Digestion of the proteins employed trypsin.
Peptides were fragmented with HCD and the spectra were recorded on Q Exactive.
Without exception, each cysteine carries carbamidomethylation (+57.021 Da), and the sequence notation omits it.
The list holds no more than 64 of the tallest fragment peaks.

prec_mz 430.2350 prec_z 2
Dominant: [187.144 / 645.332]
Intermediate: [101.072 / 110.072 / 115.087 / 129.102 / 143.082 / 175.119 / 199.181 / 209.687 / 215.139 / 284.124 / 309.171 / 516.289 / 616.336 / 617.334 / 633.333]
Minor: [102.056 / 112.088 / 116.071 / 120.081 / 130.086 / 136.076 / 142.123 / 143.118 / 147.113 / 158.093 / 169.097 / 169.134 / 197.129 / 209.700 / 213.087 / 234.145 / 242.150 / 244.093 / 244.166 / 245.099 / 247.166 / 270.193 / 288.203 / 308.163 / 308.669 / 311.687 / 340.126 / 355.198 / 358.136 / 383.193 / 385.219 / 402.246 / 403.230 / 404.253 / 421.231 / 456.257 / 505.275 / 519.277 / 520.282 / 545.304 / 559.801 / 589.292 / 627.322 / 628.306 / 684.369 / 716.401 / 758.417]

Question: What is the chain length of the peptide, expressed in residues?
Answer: Number of residues: 7.

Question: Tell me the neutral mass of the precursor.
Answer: Multiplying (m/z − 1.00728) by 2 gives a neutral mass of 858.455 Da.

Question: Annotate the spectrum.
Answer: 102.056 -> immonium E, 112.088 -> immonium R-NH3, 158.093 -> y1-NH3+, 175.119 -> y1+, 187.144 -> a2+, 197.129 -> b2-H2O+, 215.139 -> b2+, 244.093 -> internal EN, 270.193 -> y2-H2O+, 288.203 -> y2+, 340.126 -> internal ENN-H2O, 358.136 -> internal ENN, 385.219 -> y3-NH3+, 402.246 -> y3+, 421.231 -> precursor-H2O++, 516.289 -> y4+, 627.322 -> y5-H2O+, 628.306 -> y5-NH3+, 645.332 -> y5+, 758.417 -> y6+

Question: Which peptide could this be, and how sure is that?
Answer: TIENNIR
Estimated confidence: very strong

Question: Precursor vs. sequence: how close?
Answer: The error is -0.6 ppm relative to the theoretical m/z of 430.2352.